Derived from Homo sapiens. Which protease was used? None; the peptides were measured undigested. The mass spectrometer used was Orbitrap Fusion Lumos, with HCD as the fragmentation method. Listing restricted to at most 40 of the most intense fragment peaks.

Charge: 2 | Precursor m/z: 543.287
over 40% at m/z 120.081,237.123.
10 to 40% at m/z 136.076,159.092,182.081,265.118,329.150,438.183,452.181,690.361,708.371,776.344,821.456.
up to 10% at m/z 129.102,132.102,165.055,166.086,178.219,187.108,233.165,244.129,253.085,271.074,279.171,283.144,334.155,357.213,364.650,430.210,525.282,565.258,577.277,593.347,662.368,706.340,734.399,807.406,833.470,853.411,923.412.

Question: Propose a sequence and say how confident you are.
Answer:
* TYIDKWFL (confidence 99%)

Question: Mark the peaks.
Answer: 237.123 a2+ | 120.081 immonium F | 136.076 immonium Y | 821.456 y6+ | 265.118 b2+ | 708.371 y5+ | 690.361 y5-H2O+ | 159.092 immonium W | 132.102 y1+ | 357.213 int(IDK) | 807.406 b6+ | 279.171 y2+ | 334.155 int(WF) | 593.347 y4+ | 244.129 int(DK) | 430.210 int(DKW) | 577.277 int(DKWF)

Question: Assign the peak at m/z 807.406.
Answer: The signal at m/z 807.406 is annotated b6+: the first 6 residues (TYIDKW), charge 1+.

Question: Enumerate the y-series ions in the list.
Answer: y1, y2, y4, y5 and y6.